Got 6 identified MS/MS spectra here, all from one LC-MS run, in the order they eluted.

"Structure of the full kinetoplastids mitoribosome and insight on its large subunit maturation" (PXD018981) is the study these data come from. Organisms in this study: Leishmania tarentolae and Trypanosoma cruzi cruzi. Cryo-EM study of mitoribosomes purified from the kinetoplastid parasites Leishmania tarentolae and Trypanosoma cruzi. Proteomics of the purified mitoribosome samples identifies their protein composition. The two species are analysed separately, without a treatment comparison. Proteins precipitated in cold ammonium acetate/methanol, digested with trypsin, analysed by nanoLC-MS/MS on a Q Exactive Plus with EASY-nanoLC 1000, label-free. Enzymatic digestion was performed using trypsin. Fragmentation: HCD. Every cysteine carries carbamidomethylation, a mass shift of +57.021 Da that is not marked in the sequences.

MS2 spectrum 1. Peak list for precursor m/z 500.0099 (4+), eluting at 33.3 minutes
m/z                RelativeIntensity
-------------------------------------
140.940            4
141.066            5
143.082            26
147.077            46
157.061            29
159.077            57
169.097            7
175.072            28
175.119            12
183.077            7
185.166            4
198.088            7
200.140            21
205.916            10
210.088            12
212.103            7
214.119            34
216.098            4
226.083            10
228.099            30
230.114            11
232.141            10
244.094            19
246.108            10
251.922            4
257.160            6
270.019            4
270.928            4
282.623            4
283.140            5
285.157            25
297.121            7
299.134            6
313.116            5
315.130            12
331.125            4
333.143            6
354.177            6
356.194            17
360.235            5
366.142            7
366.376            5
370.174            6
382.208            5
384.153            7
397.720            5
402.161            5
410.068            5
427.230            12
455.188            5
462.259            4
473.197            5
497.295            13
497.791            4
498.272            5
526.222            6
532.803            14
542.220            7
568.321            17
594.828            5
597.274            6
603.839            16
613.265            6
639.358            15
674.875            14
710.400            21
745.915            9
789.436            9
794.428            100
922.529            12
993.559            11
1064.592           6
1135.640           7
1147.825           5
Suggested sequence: ASSSSSAAAAAAAAKPAEHKGR
Match confidence: 99%
Calculated mass: 1996.0086 Da
Termini: one end was not made by the enzyme
Labelled peaks: 794.428 = y7, 159.077 = b2, 147.077 = internal SS-CO, 214.119 = internal AAA, 228.099 = b3-H2O, 157.061 = internal SS-H2O, 175.072 = internal SS, 143.082 = internal AA, 285.157 = internal AAAA, 710.400 = y15²⁺, 200.140 = internal AK, 568.321 = y11²⁺, 603.839 = y12²⁺, 639.358 = y13²⁺, 674.875 = y14²⁺, 532.803 = y10²⁺, 497.295 = y4, 175.119 = y1, 315.130 = b4-H2O, 922.529 = y8, 993.559 = y9, 230.114 = internal SAA, 246.108 = b3, 232.141 = y2, 789.436 = y17²⁺, 745.915 = y16²⁺, 169.097 = internal PA, 212.103 = internal SAA-H2O, 1135.640 = y11, 1064.592 = y10, 333.143 = b4, 141.066 = b2-H2O, 397.720 = y7²⁺, 360.235 = y3, 402.161 = b5-H2O

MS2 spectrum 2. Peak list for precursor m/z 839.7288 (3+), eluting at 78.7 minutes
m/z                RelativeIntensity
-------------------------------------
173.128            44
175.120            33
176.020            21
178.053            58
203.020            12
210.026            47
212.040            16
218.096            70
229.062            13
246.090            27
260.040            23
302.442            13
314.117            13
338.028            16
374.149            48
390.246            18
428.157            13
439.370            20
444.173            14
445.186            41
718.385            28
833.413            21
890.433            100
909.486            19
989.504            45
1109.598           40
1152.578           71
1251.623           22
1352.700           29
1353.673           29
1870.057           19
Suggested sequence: NMQAMMGSANKTVYVGDEAQSKR as its M+1 isotope
Match confidence: 98%
Calculated mass: 2515.1618 Da
Protein: Actin (LtaPh_0412100, A0A640K9C6)
Labelled peaks: 890.433 = y8, 1152.578 = y10, 218.096 = a2, 374.149 = b3, 989.504 = y9, 445.186 = b4, 175.120 = y1, 1352.700 = y12, 718.385 = y6, 246.090 = b2, 1251.623 = y11, 833.413 = y7, 390.246 = y3, 444.173 = internal DEAQ, 229.062 = b2-NH3, 428.157 = b4-NH3

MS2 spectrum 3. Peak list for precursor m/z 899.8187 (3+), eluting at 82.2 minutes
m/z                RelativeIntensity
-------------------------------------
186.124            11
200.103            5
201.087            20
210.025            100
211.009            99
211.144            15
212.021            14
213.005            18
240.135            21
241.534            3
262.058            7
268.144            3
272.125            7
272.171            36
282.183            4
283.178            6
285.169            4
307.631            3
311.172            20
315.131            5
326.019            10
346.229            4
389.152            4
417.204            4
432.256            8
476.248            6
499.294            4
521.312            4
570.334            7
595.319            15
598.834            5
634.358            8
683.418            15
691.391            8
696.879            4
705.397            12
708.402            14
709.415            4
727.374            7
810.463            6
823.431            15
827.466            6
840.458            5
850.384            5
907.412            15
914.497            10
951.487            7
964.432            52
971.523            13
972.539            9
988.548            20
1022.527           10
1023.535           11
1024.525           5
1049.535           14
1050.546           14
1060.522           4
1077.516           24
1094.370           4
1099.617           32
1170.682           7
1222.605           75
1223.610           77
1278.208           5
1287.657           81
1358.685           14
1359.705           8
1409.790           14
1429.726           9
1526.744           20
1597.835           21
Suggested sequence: QRLTALGSSGKPAAAPIIGGGSTESVDR as its M+1 isotope
Match confidence: 98%
Calculated mass: 2695.4253 Da
Protein: Kinteoplast poly(A) polymerase complex 1 subunit (LtaPh_3228700, A0A640KPE5)
Labelled peaks: 1287.657 = y13, 964.432 = y10, 1099.617 = b11, 1077.516 = y11, 240.135 = internal PAA, 1597.835 = y17, 311.172 = internal PAAA, 683.418 = b6, 907.412 = y9, 1358.685 = y14, 1409.790 = b15, 971.523 = b10, 705.397 = b15²⁺, 914.497 = b9, 1429.726 = y15, 634.358 = b13²⁺, 570.334 = b5, 810.463 = b17²⁺, 827.466 = b8, 283.178 = internal GKP, 476.248 = y4, 850.384 = y8, 598.834 = b12²⁺, 499.294 = b4, 696.879 = b15-NH3²⁺, 282.183 = internal API, 285.169 = b2, 268.144 = b2-NH3

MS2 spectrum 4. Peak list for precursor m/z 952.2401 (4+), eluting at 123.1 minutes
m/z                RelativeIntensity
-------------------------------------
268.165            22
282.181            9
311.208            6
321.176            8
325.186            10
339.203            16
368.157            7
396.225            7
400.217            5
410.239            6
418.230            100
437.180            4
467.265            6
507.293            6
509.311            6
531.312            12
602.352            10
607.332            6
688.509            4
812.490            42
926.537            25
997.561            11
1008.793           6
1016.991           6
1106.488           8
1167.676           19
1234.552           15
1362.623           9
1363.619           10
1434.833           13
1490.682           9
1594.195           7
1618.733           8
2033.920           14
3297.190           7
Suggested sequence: TASMLSHYSQQQQQQQSAPVAAPAVGLANPLAIPSSK as its M+1 isotope
Match confidence: 85%
Other candidates: other (15%)
Calculated mass: 3803.9265 Da
Protein: Uncharacterized protein (LtaPh_3510900, A0A640KU04)
Labelled peaks: 418.230 = y4, 812.490 = y8, 926.537 = y9, 268.165 = internal APV, 1167.676 = y12, 339.203 = internal APVA, 1234.552 = b11, 1434.833 = y15, 531.312 = y5, 997.561 = y10, 325.186 = internal NPL, 602.352 = y6, 1363.619 = b12 isotope, 1362.623 = b12, 282.181 = internal PLA, 1490.682 = b13, 1618.733 = b14, 321.176 = y3, 1106.488 = b10, 396.225 = internal LANP, 507.293 = internal PVAAPA, 509.311 = internal PAVGLA, 400.217 = y4-H2O

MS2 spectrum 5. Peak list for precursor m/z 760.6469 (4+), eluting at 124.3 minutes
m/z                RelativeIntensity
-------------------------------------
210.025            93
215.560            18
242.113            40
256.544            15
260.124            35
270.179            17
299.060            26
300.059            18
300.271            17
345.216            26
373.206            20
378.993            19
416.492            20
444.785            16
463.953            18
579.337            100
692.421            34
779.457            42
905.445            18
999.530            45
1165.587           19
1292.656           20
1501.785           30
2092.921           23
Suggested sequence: TTGIVLDAGDGVTHTVPIYEGYSLPHAVR as its M+1 isotope
Match confidence: 90%
Calculated mass: 3037.5509 Da
Protein: Actin (LtaPh_0412100, A0A640K9C6)
Labelled peaks: 579.337 = y5, 999.530 = y9, 779.457 = y7, 242.113 = b3-H2O, 260.124 = b3, 692.421 = y6, 1501.785 = y13, 345.216 = a4, 373.206 = b4

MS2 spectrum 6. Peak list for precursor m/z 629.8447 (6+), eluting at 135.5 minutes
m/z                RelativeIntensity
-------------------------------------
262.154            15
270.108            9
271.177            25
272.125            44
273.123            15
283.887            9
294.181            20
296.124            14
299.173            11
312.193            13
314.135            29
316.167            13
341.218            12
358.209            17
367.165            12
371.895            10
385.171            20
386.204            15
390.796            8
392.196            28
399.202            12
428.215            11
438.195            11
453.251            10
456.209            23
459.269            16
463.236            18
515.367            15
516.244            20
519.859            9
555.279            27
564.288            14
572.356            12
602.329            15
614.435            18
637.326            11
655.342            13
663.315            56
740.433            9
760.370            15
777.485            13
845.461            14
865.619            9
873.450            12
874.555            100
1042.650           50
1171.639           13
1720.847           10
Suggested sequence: AEAPFFPLTASAGGLPDTAAVLAHLSSHPAPYVVLRK as its M+2 isotope
Match confidence: 90%
Calculated mass: 3771.0148 Da
Protein: Uncharacterized protein (LtaPh_2710600, A0A640KKI3)
Labelled peaks: 874.555 = y7, 663.315 = b6, 1042.650 = y9, 272.125 = b3, 314.135 = internal PDT, 392.196 = internal PFF, 555.279 = internal PDTAAV, 456.209 = internal PDTAA, 385.171 = internal PDTA, 516.244 = b5, 294.181 = internal PLT-H2O, 614.435 = y5, 463.236 = internal APFF, 760.370 = b7, 515.367 = y4, 296.124 = internal PDT-H2O, 845.461 = a8, 312.193 = internal PLT, 777.485 = y6, 316.167 = internal APF, 1171.639 = y22²⁺, 873.450 = b8, 299.173 = internal AGGL